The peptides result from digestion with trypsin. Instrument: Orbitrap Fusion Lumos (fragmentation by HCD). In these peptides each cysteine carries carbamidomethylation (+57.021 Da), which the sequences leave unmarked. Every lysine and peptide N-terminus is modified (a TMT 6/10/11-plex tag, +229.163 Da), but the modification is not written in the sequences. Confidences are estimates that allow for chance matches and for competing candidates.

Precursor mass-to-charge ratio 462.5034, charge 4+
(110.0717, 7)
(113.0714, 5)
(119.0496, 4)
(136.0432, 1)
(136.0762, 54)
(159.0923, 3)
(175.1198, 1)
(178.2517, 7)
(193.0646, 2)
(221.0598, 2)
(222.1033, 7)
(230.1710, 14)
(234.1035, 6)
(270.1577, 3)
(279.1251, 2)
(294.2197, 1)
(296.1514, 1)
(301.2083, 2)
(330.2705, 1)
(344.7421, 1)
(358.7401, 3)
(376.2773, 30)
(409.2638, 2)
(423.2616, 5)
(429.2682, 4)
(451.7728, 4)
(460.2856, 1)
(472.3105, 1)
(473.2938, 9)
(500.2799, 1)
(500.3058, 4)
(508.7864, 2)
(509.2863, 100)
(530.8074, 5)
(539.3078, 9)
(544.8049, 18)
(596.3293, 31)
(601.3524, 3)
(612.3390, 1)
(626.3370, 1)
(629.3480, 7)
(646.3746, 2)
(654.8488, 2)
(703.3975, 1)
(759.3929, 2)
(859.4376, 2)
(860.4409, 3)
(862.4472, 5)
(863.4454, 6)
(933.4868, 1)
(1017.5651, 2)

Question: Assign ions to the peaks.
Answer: {"y1": 376.2773, "y2": 539.3078, "y2++": 270.1577, "y3": 596.3293, "y4": 759.3929, "b1++": 294.2197, "b2++": 358.7401, "b3++": 423.2616, "b4++": 451.7728, "b5": 1017.5651, "b5++": 509.2863, "b6++": 544.8049, "b7++": 626.3370, "b8++": 654.8488, "b5-H2O++": 500.2799, "GM[+31.9898]-CO internal": 193.0646, "GM[+31.9898] internal": 221.0598, "imm(Y)": 136.0762, "intact tag": 230.1710}

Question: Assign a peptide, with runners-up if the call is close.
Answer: {"KEEGDAYGM[+31.9898]K": "90%"}

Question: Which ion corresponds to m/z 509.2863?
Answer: At m/z 509.2863 the ion is b5++, which denotes the first 5 residues (KEEGD), charge 2+.